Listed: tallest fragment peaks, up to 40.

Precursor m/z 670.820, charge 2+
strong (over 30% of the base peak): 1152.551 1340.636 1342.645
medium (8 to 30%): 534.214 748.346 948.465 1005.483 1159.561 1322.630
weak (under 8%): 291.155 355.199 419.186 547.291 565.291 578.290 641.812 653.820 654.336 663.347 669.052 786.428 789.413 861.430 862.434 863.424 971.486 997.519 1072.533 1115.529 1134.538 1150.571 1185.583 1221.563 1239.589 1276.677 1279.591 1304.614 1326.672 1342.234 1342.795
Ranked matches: {"TSFGSLK[hydroxyisobutyryl]DEDR": 0.90}
Molecular formula: C56H89N15O23
Monoisotopic mass: 1339.6256 Da
Bond coverage: 8 of 10
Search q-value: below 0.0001
Protein match: NADH dehydrogenase [ubiquinone] flavoprotein 1, mitochondrial (Ndufv1, Q91YT0)
Protein positions: 30-40
Observed mass: 1339.625 Da
Fragment matches: 1340.636 precursor+; 1152.551 y_9+; 1005.483 y_8+; 748.346 y_5+; 534.214 y_4+; 948.465 y_7+; 1239.589 y_10+; 789.413 b_7-H2O+; 1134.538 y_9-H2O+; 1221.563 y_10-H2O+; 861.430 y_6+; 419.186 y_3+

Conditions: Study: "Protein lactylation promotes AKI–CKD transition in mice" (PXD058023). Sample origin: Mus musculus. Protease for the digest: trypsin. Note that the instrument was timsTOF Pro. Fragments with a clear isotope pattern were recalculated as singly charged ions.